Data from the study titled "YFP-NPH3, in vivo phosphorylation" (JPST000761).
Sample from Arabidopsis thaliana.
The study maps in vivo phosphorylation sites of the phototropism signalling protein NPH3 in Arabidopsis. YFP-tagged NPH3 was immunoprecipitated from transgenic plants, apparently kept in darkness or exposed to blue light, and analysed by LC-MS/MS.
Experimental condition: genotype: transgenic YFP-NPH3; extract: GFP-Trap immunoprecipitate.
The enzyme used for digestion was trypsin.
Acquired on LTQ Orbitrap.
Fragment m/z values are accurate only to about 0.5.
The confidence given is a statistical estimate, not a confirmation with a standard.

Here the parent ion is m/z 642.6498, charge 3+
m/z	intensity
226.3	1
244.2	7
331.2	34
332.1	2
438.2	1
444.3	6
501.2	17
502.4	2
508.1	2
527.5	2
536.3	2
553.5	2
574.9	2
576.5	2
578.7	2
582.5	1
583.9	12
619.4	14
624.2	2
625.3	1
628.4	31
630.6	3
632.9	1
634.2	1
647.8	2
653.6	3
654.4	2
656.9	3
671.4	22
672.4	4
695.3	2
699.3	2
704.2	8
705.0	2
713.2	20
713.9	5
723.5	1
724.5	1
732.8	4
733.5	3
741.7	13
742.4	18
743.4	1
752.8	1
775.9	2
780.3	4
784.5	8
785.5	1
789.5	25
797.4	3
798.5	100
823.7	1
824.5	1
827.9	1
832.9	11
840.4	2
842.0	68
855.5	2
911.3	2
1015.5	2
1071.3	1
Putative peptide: TN[+0.9840]GHQDSVAC[+57.0215]LAGLGISPK
ID confidence: 85%
Could also be: TNGHQ[+0.9840]DSVAC[+57.0215]LAGLGISPK, 15%
Positional isomers that this scan does not fully resolve.
Modified residues: deamidation on N2 and carbamidomethylation on C10
Chemical formula: C80H132N24O29S
Error: -1.9 ppm
Order taken from the database: T1-V8, C10-L11, P18-K19
Annotated peaks (first sequence):
- y2+, 244.2
- y3+, 331.2
- y4+, 444.3
- y5+, 501.2
- y5+ 13C, 502.4
- b11-H2O++, 583.9
- b12-H2O++, 619.4
- b12++, 628.4
- b13-H2O++, 647.8
- b13++, 656.9
- y7+, 671.4
- y7+ 13C, 672.4
- b14-H2O++, 704.2
- b14++ or a7+, 713.2
- b15-H2O++, 732.8
- b15++, 741.7
- y8+, 742.4
- y8+ 13C, 743.4
- b16-H2O++, 789.5
- b16++, 798.5
- b17-H2O++, 832.9
- b8+, 840.4
- b17++, 842.0
- b9+, 911.3